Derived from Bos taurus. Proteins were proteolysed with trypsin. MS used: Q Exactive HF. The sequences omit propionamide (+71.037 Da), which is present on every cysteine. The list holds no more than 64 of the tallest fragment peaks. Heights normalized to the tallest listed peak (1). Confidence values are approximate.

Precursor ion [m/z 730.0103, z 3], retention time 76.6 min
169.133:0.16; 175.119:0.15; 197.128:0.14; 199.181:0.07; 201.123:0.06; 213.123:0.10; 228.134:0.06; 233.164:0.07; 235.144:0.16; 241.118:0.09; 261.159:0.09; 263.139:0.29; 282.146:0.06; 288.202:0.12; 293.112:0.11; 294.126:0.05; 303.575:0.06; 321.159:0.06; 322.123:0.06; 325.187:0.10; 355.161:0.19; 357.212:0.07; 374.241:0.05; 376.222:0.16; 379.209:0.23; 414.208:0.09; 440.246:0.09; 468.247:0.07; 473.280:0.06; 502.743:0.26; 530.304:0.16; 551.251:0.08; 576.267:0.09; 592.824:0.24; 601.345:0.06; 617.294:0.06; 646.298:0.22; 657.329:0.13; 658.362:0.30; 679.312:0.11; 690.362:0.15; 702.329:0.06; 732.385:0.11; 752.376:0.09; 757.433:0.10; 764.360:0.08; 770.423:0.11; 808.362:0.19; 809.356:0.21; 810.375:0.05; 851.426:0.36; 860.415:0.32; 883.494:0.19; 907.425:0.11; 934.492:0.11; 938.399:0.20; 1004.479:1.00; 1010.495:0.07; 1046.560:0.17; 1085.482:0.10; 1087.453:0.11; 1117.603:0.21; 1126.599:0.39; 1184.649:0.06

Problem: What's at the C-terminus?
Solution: Arginine [R].

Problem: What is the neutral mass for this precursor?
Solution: By the relation M = (m/z − 1.00728) × 3, M is 2187.009 Da.

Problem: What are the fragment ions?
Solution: 175.119 [y1]; 379.209 [y3]; 551.251 [y5]; 679.312 [y6]; 808.362 [y7]; 907.425 [y8]; 1004.479 [y9]; 502.743 [y9++]; 322.123 [b2]; 646.298 [b6]; 809.356 [b7]; 938.399 [b8]; 1085.482 [b9]; 617.294 [y11-NH3++]; 294.126 [a2]; 228.134 [internal AGV]; 325.187 [internal PAGV]

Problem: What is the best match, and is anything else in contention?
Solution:
  FCPAGVYEFVPVEQGDGFR	0.99